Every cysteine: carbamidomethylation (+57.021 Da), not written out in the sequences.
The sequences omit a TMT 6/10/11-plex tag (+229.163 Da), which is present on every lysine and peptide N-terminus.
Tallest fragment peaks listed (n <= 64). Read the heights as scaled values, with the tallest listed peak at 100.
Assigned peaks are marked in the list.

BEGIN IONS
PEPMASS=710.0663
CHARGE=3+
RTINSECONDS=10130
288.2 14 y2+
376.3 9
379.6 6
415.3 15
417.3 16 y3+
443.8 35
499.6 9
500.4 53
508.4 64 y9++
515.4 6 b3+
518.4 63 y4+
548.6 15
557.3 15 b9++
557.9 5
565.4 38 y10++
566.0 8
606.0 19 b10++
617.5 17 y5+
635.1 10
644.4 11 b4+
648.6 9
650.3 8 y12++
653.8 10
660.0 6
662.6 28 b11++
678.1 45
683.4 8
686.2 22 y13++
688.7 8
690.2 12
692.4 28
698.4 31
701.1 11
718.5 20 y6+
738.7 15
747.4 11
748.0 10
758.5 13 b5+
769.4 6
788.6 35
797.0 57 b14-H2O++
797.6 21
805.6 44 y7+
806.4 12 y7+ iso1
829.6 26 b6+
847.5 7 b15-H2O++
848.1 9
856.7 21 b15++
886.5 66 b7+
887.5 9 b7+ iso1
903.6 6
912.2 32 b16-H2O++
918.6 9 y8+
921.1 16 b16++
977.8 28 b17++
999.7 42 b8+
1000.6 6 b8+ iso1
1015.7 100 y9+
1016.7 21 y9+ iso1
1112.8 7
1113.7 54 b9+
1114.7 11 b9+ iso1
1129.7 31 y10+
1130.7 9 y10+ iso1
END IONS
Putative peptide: TLAENAGLNPISTVTELR
P(correct): 0.99
Calculated monoisotopic mass: 2127.1738 Da
Explained intensity: 68%
Backbone bonds with an ion: 15 of 17
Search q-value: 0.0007
Protein match: T-complex protein 1 subunit delta (CCT4, P50991)
Location: 464-481
Species: Homo sapiens
Specificity: one end was not made by the enzyme
Order taken from the database: T1-A3

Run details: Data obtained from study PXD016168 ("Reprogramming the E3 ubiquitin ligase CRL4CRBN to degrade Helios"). The sample material stems from Homo sapiens. Sample conditions: run type: fraction series; strain: Jurkat; material: cells; health: T-cell acute lymphoblastic leukemia cell line; time: 4 hours; tmt channels: vehicle (DMSO) x3, ALV1 1 µM, ALV2 1 µM; fraction: 15. The proteins were cleaved with trypsin. These are CID spectra acquired on Orbitrap Fusion Lumos. Low-resolution MS/MS; allow 0.5 m/z on fragment masses.